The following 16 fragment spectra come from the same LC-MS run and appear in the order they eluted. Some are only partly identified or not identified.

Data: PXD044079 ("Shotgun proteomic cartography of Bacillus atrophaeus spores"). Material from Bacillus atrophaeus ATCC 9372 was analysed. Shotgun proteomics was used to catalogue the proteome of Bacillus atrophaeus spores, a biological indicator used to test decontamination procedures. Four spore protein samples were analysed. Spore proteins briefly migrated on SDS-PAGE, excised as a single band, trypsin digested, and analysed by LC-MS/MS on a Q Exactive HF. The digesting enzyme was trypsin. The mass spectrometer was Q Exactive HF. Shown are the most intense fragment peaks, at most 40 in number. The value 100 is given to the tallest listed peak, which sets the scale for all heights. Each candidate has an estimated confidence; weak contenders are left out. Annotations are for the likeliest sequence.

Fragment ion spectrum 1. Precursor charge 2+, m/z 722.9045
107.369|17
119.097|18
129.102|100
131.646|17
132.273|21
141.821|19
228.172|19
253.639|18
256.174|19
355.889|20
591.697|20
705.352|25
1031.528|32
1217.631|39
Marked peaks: 1031.528 (y9), 1217.631 (y11), 228.172 (b2), 129.102 (y1-H2O)
Suggested sequence: VKSVLEEAKEQGK
Confidence: tentative

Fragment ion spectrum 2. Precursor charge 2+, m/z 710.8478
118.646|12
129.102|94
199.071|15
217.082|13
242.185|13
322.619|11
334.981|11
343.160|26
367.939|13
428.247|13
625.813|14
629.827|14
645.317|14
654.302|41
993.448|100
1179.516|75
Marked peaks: 993.448 (y8), 1179.516 (y10), 654.302 (y11^2), 242.185 (b2), 428.247 (b4)
Suggested sequence: IKGEPEMTC[+57.0215]VTR
Confidence: fairly confident
Modifications: carbamidomethylation on C9
Molecular formula: C58H101N17O20S2
Protein's organism: Bacillus atrophaeus

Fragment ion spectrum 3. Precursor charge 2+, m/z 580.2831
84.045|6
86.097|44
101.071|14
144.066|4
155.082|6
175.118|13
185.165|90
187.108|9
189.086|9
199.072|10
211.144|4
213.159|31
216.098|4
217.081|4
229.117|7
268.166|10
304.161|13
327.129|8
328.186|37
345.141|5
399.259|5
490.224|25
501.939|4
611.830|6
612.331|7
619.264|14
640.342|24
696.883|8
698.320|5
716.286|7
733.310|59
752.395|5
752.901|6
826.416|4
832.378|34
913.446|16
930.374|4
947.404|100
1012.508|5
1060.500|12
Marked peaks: 175.118 (y1), 304.161 (y2), 490.224 (y4), 619.264 (y5), 733.310 (y6), 832.378 (y7), 947.404 (y8), 213.159 (b2), 328.186 (b3), 716.286 (y6-NH3), 930.374 (y8-NH3), 185.165 (a2), 229.117 (int(LD)), 84.045 (imm E-H2O), 86.097 (imm L/I)
Suggested sequence: VLDVNEGEER
Confidence: confident
Modifications: none
Molecular formula: C47H78N14O20
Protein's organism: Bacillus atrophaeus
Probably co-isolated: DTQIGPLVSKEQHER/3 at m/z 579.64, with 217.081 (b2), 345.141 (b3), 698.320 (y5), 826.416 (y6), 913.446 (y7), 1012.508 (y8)

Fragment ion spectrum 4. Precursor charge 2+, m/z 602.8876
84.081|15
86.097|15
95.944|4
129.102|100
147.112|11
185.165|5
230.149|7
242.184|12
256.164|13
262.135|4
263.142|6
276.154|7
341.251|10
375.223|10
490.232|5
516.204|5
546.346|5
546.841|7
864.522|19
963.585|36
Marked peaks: 147.112 (y1), 276.154 (y2), 375.223 (y3), 864.522 (y7), 963.585 (y8), 546.346 (y9^2), 242.184 (b2), 341.251 (b3), 129.102 (y1-H2O), 230.149 (int(TK)), 84.081 (imm K-NH3), 86.097 (imm L/I)
Suggested sequence: IKVFITKVEK
Confidence: confident
Modifications: none
Molecular formula: C58H101N13O14
Protein's organism: Bacillus atrophaeus

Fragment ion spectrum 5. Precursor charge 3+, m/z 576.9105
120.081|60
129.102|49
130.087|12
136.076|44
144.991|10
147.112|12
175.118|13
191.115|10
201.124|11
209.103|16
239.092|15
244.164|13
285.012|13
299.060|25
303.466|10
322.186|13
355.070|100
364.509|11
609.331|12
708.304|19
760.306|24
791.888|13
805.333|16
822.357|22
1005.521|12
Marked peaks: 147.112 (y1), 708.304 (y6), 822.357 (y7), 209.103 (b2), 322.186 (b3), 760.306 (b6), 129.102 (y1-H2O), 130.087 (y1-NH3), 120.081 (imm F), 136.076 (imm Y)
Suggested sequence: AHLYC[+57.0215]DFNSDETEK
Confidence: fairly confident
Modifications: carbamidomethylation on C5
Molecular formula: C73H105N19O28S
Protein's organism: Bacillus atrophaeus

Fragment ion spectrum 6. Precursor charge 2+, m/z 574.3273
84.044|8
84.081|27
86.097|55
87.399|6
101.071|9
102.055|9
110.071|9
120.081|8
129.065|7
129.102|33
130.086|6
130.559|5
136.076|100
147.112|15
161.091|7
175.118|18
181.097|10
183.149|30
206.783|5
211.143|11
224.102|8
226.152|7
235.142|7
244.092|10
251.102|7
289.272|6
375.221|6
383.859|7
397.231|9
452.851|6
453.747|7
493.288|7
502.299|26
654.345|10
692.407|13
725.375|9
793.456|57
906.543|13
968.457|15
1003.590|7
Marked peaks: 175.118 (y1), 692.407 (y5), 793.456 (y6), 397.231 (y6^2), 906.543 (y7), 1003.590 (y8), 502.299 (y8^2), 224.102 (b3-H2O), 84.044 (imm E-H2O), 84.081 (imm K-NH3), 86.097 (imm L/I), 102.055 (imm E), 120.081 (imm F)
Suggested sequence: GSPITFEIKR
Confidence: confident
Modifications: none
Molecular formula: C52H86N14O15
Protein's organism: Bacillus atrophaeus

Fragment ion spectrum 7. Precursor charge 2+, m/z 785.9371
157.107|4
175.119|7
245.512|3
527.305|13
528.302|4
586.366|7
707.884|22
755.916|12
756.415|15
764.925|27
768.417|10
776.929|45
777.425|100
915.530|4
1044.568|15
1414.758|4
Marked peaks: 175.119 (y1), 586.366 (y5), 915.530 (y8), 1044.568 (y9), 1414.758 (y12), 707.884 (y12^2), 527.305 (b4), 157.107 (y1-H2O), 776.929 (prec-H2O^2), 777.425 (prec-NH3^2)
Suggested sequence: RRVDELSEALNLR
Confidence: fairly confident
Modifications: none
Molecular formula: C65H115N23O22
Protein's organism: Bacillus atrophaeus

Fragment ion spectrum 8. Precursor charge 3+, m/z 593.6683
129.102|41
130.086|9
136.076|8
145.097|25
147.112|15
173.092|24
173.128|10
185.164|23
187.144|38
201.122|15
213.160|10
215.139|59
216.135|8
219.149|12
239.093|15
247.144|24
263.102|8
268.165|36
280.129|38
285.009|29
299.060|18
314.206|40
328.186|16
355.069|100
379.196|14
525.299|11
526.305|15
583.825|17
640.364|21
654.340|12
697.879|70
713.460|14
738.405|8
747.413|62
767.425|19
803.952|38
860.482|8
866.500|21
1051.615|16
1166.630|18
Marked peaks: 147.112 (y1), 525.299 (y4), 654.340 (y5), 767.425 (y6), 866.500 (y7), 1051.615 (y9), 526.305 (y9^2), 1166.630 (y10), 583.825 (y10^2), 640.364 (y11^2), 697.879 (y12^2), 747.413 (y13^2), 803.952 (y14^2), 173.092 (b2), 129.102 (y1-H2O), 130.086 (y1-NH3), 738.405 (y13-H2O^2), 268.165 (b3-H2O), 145.097 (a2), 185.164 (int(LV-CO)), 187.144 (int(TL-CO)), 213.160 (int(LV)), 215.139 (int(TL)), 216.135 (int(SK)), 314.206 (int(TLV)), 328.186 (int(LVD)), 379.196 (int(YSK)), 136.076 (imm Y)
Suggested sequence: ATLVDIDGKVIEYSKK
Confidence: confident
Modifications: none
Molecular formula: C80H135N19O26
Protein's organism: Bacillus atrophaeus

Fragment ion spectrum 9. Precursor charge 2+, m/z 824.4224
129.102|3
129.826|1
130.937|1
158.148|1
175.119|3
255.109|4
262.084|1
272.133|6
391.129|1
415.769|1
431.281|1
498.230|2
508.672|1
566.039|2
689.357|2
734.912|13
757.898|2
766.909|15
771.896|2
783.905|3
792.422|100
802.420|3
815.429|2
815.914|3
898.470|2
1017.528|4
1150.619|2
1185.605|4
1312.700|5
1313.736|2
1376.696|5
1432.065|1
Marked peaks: 175.119 (y1), 1150.619 (y10), 1376.696 (y12), 766.909 (y13^2), 272.133 (b2), 498.230 (b4), 734.912 (y13-CH4SO^2), 757.898 (y13-H2O^2), 255.109 (b2-NH3), 792.422 (prec-CH4SO^2), 815.429 (prec-H2O^2), 815.914 (prec-NH3^2)
Suggested sequence: DRPEETVVSTVM[+15.9949]LR
Confidence: fairly confident
Modifications: oxidation on M12
Molecular formula: C68H118N20O25S
Protein's organism: Bacillus atrophaeus

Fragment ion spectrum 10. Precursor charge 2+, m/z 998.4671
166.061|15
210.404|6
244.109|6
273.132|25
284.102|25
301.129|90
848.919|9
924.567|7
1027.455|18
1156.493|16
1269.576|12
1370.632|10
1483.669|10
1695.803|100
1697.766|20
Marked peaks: 1027.455 (y8), 1156.493 (y9), 1269.576 (y10), 1370.632 (y11), 1695.803 (y14), 301.129 (b2), 273.132 (a2)
Suggested sequence: YHPDLTIETC[+57.0215]TYNVNR
Confidence: fairly confident
Modifications: carbamidomethylation on C10
Molecular formula: C86H130N24O29S
Protein's organism: Bacillus atrophaeus

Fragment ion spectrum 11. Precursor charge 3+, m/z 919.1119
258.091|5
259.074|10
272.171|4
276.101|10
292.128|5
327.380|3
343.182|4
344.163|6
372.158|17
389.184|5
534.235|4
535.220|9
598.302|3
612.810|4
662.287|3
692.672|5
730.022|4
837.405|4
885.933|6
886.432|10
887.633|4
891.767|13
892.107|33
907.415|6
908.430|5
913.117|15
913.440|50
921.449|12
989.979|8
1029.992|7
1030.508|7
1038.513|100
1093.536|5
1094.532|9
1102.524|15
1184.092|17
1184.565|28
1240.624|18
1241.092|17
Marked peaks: 272.171 (y2), 885.933 (y14^2), 921.449 (y15^2), 989.979 (y16^2), 1038.513 (y17^2), 1102.524 (y18^2), 1184.092 (y19^2), 1240.624 (y20^2), 276.101 (b2), 389.184 (b3), 1029.992 (y17-NH3^2), 1093.536 (y18-H2O^2), 258.091 (b2-H2O), 259.074 (b2-NH3), 372.158 (b3-NH3), 534.235 (b4-H2O), 535.220 (b4-NH3), 662.287 (b5-H2O), 913.117 (prec-H2O^3), 913.440 (prec-NH3^3), 292.128 (int(YQ)), 886.432 (y14^2+i)
Suggested sequence: QM[+15.9949]IYQPHAFEAVTHGYFYQRPR
Confidence: fairly confident
Modifications: oxidation on M2
Molecular formula: C127H179N35O33S
Protein's organism: Bacillus atrophaeus

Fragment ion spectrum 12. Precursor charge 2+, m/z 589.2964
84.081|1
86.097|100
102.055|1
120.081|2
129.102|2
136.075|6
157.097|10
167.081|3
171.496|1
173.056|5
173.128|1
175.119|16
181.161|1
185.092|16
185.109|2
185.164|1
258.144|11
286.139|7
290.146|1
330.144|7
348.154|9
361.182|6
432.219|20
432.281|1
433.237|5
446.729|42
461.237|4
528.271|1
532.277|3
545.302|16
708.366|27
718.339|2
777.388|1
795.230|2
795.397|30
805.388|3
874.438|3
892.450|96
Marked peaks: 175.119 (y1), 290.146 (y2), 361.182 (y3), 432.219 (y4), 545.302 (y5), 708.366 (y6), 795.397 (y7), 892.450 (y8), 446.729 (y8^2), 173.056 (b2), 286.139 (b3), 777.388 (y7-H2O), 874.438 (y8-H2O), 258.144 (a3), 157.097 (int(PS-CO)), 167.081 (int(PS-H2O)), 185.092 (int(PS)), 330.144 (int(PSY-H2O)), 348.154 (int(PSY)), 461.237 (int(IPSY)), 532.277 (int(PSYLA)), 86.097 (imm L/I), 136.075 (imm Y)
Suggested sequence: DGIPSYLAADR
Confidence: confident
Modifications: none
Molecular formula: C51H80N14O18
Protein's organism: Bacillus atrophaeus

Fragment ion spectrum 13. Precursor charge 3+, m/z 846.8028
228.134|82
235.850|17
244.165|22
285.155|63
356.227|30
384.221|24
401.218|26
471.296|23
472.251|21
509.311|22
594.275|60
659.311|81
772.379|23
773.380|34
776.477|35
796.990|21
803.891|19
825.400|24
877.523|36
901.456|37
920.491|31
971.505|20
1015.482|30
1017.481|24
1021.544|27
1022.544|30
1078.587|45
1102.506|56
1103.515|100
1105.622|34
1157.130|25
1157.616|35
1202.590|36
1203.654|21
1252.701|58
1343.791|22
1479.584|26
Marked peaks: 244.165 (y2), 776.477 (y7), 877.523 (y8), 1105.622 (y10), 1252.701 (y11), 920.491 (y17^2), 1021.544 (y19^2), 228.134 (b2), 285.155 (b3), 384.221 (b4), 356.227 (a4)
Suggested sequence: VQGVLTTGTSQTIFIDTPGIHKPK
Confidence: fairly confident
Modifications: none
Molecular formula: C114H188N30O35
Protein's organism: Bacillus atrophaeus

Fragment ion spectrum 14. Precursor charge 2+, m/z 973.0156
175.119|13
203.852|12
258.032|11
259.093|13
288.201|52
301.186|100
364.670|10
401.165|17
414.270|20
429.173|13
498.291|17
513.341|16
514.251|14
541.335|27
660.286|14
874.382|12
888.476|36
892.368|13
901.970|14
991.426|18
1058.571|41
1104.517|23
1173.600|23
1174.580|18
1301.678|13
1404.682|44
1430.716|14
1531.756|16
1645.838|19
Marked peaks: 301.186 (y3), 414.270 (y4), 513.341 (y5), 1404.682 (y13), 541.335 (b5), 1531.756 (b14)
Suggested sequence: AKLDIPEDSSYNVVIPGK
Confidence: tentative
Probably co-isolated: AAEELEKDGISAEVVDLR/2 at m/z 972.50, with 175.119 (y1), 288.201 (y2), 401.165 (b4), 514.251 (b5), 888.476 (y8), 1173.600 (y11)

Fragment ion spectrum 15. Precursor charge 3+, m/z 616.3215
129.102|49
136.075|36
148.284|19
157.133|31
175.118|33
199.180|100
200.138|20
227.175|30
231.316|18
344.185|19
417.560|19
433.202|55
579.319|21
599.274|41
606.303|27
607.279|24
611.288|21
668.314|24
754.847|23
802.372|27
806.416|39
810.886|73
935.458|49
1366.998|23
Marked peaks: 175.118 (y1), 606.303 (y5), 806.416 (y7), 935.458 (y8), 810.886 (y14^2), 227.175 (b2), 802.372 (y14-NH3^2), 199.180 (a2)
Suggested sequence: IILSSFNHESLALC[+57.0215]SR
Confidence: fairly confident
Modifications: carbamidomethylation on C14
Molecular formula: C80H131N23O25S
Protein's organism: Bacillus atrophaeus

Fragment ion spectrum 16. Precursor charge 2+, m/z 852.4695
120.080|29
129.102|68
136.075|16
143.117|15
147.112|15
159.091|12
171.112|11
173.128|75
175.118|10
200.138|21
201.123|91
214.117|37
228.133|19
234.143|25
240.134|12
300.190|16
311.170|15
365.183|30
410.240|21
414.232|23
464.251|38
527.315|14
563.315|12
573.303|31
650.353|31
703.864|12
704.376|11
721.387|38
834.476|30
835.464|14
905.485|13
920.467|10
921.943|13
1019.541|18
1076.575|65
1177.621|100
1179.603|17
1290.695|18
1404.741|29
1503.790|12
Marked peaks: 147.112 (y1), 234.143 (y2), 365.183 (y3), 464.251 (y4), 563.315 (y5), 650.353 (y6), 721.387 (y7), 834.476 (y8), 1019.541 (y10), 1076.575 (y11), 1177.621 (y12), 1290.695 (y13), 1404.741 (y14), 1503.790 (y15), 201.123 (b2), 300.190 (b3), 414.232 (b4), 527.315 (b5), 129.102 (y1-H2O), 173.128 (a2), 200.138 (int(NL-CO)), 214.117 (int(VN)), 228.133 (int(NL))
Suggested sequence: TVVNLTGNALASVVMSK
Confidence: confident
Modifications: none
Molecular formula: C73H130N20O24S
Protein's organism: Bacillus atrophaeus